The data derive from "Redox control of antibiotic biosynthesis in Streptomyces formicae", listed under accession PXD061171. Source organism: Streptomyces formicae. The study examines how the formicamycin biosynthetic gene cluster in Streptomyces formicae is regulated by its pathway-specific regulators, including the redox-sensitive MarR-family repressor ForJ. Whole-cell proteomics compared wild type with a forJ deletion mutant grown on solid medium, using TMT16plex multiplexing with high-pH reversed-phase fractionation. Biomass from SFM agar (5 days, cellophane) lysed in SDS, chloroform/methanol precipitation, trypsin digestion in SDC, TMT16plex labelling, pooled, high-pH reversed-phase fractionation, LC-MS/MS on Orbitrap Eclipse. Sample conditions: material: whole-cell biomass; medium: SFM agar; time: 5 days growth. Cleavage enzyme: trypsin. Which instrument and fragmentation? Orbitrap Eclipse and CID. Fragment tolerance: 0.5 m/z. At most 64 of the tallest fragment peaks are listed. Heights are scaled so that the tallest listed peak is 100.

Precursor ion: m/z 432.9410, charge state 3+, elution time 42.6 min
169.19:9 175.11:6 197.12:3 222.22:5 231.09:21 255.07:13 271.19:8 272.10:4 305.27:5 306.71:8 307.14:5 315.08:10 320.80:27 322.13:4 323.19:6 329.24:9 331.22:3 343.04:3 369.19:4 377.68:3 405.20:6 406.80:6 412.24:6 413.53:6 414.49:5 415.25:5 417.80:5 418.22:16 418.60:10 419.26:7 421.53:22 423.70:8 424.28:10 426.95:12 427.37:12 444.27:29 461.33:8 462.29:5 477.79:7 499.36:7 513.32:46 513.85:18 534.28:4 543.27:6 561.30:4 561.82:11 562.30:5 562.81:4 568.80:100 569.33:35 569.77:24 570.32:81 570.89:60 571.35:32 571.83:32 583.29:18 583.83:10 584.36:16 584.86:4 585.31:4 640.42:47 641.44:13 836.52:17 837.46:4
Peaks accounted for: 175.11 [y(1) +R]; 444.27 [y(4) +TAP]; 543.27 [y(5) +V]; 640.42 [y(6) +P]; 320.80 [y(6)^2+]; 836.52 [y(8) +PV]; 461.33 [b(1) +[TMTpro]-R]; 231.09 [b(1)^2+]; 329.24 [b(3)^2+ +PV]; 477.79 [b(6)^2+ +PVT]; 513.32 [b(7)^2+ +A]; 561.82 [b(8)^2+ +P]; 255.07 [y(2)-17]; 641.44 [y(6) M+1]; 837.46 [y(8) M+1]
Call: [TMTpro]-RPVPVTAPR
Probability: 0.99
Elemental formula: C52[13C]7H102N16[15N]2O14
Calculated mass: 1295.7998 Da
Cleavages seen: 7 of 8
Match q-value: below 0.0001
Residues whose order the peaks leave open: P2-V3